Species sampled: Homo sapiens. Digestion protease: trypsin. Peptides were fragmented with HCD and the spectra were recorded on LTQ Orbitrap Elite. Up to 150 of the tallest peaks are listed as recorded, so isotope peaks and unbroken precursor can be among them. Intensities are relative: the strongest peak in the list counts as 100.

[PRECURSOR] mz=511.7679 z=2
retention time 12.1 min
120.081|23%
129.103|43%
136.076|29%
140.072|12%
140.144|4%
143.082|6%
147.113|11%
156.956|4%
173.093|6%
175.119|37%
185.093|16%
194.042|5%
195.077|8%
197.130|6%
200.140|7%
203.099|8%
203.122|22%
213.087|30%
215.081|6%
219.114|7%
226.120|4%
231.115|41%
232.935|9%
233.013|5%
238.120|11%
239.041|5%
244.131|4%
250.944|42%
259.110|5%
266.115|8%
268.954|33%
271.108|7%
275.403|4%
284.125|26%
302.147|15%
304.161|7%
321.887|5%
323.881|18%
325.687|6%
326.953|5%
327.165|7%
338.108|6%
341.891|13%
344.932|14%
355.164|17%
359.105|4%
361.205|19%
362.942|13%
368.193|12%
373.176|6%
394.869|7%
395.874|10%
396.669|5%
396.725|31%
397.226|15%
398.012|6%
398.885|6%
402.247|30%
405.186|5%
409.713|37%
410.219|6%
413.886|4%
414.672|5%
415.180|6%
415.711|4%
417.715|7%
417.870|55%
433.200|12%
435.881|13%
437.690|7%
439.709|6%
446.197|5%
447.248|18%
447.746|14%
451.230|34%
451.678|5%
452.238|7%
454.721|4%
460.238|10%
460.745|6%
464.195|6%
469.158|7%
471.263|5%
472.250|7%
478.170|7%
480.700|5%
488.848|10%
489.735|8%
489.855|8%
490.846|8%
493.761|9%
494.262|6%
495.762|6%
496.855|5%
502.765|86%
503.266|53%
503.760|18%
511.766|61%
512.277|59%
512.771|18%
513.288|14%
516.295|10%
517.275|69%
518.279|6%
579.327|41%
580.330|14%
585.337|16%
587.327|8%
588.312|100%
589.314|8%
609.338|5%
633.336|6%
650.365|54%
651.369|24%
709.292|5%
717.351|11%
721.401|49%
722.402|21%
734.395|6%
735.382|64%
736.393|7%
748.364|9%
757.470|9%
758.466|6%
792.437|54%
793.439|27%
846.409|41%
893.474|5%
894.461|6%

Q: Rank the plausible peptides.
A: ETAAAKFER
Confidence: 99%
Next best: none in contention

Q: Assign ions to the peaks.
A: 120.081 (immonium F); 175.119 (y(1)); 213.087 (b(2)-H2O); 226.120 (int. TAA-H2O); 244.131 (int. TAA); 284.125 (b(3)-H2O); 304.161 (y(2)); 325.687 (y(5)++); 355.164 (b(4)-H2O); 361.205 (y(6)++); 373.176 (b(4)); 396.725 (y(7)++); 397.226 (y(7)++ 13C); 415.711 (b(8)-H2O++); 447.248 (y(8)++); 447.746 (y(8)++ 13C); 451.230 (y(3)); 452.238 (y(3) 13C); 502.765 (precursor-H2O++); 503.266 (precursor-H2O++ 13C); 511.766 (precursor++); 579.327 (y(4)); 580.330 (y(4) 13C); 633.336 (y(5)-NH3); 650.365 (y(5)); 651.369 (y(5) 13C); 721.401 (y(6)); 722.402 (y(6) 13C); 792.437 (y(7)); 793.439 (y(7) 13C)

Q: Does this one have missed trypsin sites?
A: missed=1; after K6.